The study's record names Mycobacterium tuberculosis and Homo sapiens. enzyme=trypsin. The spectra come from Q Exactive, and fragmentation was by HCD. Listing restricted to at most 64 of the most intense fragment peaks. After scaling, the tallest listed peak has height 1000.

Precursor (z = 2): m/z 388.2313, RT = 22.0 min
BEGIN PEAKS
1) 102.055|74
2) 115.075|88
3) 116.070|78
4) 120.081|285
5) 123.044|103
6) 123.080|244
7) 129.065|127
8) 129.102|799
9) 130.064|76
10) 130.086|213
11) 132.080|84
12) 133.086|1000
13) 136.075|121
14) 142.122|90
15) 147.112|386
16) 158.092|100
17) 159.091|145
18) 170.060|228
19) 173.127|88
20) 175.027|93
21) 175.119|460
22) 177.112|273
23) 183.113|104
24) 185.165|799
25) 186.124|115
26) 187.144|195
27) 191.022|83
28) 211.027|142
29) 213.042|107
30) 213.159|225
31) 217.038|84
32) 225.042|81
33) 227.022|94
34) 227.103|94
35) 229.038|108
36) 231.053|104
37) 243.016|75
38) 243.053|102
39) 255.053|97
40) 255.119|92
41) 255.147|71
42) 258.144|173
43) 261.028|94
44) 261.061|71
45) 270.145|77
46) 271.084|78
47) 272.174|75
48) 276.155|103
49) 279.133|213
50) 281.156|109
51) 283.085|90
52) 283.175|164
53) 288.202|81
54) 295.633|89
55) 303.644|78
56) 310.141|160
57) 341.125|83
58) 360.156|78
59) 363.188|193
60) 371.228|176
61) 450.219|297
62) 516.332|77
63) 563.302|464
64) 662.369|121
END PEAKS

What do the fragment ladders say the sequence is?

Taking the precursor at m/z 388.2313 with its charge of 2+, we get a neutral mass of 774.448 Da.

The y series goes from the C-terminus, and its starting value is water plus a proton (19.018):
y1 147.112: +128.094 = K
y2 276.155: +129.043 = E
y3 363.188: +87.033 = S
y4 450.219: +87.031 = S
y5 563.302: +113.083 = L/I
y6 662.369: +99.067 = V
Interval from the last y ion to the full peptide (MH+): 113.09 = L/I

Peptide: LVLSSEK | calculated mass: 774.449 Da. Caveat: nothing in these steps tells L from I.

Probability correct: 99%
Marked peaks:
102.055 → immonium E
129.102 → y1-H2O
130.086 → y1-NH3
147.112 → y1
185.165 → a2
213.159 → b2
258.144 → y2-H2O
276.155 → y2
363.188 → y3
450.219 → y4
563.302 → y5
662.369 → y6